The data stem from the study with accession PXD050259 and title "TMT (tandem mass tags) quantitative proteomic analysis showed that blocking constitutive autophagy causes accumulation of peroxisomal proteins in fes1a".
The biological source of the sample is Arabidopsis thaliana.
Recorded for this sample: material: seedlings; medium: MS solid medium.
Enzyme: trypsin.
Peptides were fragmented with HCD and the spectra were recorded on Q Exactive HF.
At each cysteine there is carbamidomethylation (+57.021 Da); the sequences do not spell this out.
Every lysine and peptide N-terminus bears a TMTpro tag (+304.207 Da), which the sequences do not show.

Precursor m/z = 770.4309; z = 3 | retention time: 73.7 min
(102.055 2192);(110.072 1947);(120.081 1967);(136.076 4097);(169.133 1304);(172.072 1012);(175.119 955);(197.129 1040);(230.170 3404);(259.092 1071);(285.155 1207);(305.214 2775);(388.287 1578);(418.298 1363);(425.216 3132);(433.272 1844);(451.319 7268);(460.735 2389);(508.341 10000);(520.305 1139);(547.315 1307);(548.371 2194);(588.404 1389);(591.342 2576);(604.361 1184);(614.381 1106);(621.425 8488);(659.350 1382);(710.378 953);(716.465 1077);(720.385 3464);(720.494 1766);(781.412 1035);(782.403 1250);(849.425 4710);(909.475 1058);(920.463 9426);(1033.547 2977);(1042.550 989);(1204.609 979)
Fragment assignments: y(1) +K (451.319), y(2) +G (508.341), y(3) +I (621.425), y(4) +V (720.494), b(1) +Q (433.272), b(2) +S (520.305), b(3) +A (591.342), b(4) +E (720.385), b(5) +E (849.425), b(6) +A (920.463), b(7) +I (1033.547), b(9) +GN (1204.609), int. GN (172.072), int. EE (259.092), int. IGN (285.155), immonium E (102.055), tag ion (305.214)
Sequence: QSAEEAIGNLNGTVIGK (90%)
Molecular formula: C87[13C]14H171N23[15N]4O33
Theoretical neutral mass: 2308.2884 Da
Precursor error: -7.6 ppm
Explained intensity: 62%
Bond coverage: 12 of 16
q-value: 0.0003
Measured neutral mass: 2308.271 Da
Residues the ladder does not order: G8-N9, L10-T13